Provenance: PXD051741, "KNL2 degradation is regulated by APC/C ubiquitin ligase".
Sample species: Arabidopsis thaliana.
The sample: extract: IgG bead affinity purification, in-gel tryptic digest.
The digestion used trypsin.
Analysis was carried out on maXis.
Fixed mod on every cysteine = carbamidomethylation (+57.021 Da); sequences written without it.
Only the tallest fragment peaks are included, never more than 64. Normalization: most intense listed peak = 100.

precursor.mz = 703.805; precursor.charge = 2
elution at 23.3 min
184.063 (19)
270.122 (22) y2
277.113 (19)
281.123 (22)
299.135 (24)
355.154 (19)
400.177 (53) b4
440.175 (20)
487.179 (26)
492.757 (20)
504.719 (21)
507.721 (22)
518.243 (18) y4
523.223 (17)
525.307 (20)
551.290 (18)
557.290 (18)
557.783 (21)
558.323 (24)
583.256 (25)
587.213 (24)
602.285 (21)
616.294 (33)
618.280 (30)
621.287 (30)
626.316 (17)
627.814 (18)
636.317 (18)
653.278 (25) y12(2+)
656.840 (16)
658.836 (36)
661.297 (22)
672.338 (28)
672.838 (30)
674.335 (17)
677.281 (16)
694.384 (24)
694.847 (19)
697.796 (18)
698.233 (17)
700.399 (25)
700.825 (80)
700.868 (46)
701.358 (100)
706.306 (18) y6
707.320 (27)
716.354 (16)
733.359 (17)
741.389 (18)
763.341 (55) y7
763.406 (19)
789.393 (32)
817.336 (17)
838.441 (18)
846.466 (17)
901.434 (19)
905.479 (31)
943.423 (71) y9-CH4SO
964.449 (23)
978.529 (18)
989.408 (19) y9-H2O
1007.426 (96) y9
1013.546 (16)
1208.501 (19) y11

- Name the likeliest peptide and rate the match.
  1) TPSNPM(ox)GSTTFNH | 99%